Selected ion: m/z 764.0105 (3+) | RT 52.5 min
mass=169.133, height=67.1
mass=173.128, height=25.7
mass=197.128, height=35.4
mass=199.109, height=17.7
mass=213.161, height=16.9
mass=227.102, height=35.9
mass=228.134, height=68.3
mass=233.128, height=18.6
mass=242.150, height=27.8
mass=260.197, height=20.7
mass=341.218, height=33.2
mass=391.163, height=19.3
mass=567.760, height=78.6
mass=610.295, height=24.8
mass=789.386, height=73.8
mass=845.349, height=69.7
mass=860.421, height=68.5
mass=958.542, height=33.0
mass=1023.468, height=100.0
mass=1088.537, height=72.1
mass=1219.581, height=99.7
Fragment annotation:
ion	m/z
y2	260.197
y8	1023.468
y10	1219.581
y10²⁺	610.295
b2	242.150
b7	845.349
internal FQD	391.163
Call: LQNNEMDPEPVEEFQDDIK
Match confidence: 0.90
Modifications: none; Chemical formula: C97H148N24O38S; Theoretical neutral mass: 2289.0107 Da; Precursor mass error: -0.5 ppm; Intensity explained: 36%; Source protein: General negative regulator of transcription subunit 5 (NOT5, Q12514); Protein positions: 171-189; Protein's organism: Saccharomyces cerevisiae; Observed mass: 2289.010 Da; Residues the ladder does not order: L1-Q2, N3-D7, P8-E9, P10-V11, E12-D17, I18-K19

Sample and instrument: Species: Saccharomyces cerevisiae. The study tests whether N-terminal acetyltransferases NatA, NatB and NatC bind translating ribosomes that make specific sets of proteins, especially mitochondrial precursors for NatC. Protein A-tagged catalytic subunits (Ard1p, Nat3p, Mak3p) were immunoprecipitated by selective translating ribosome affinity purification, with an untagged strain as control. Co-purified proteins were identified by label-free LC-MS/MS in two independent experiments. Sample details: strain: BY4741; material: cells; genotype: ARD1-protein A tagged; treatment: bait Ard1p (NatA); extract: IgG affinity purification of translating ribosomes (sel-TRAP). Digestion was done with trypsin. Peptides were fragmented with HCD and the spectra were recorded on Q Exactive.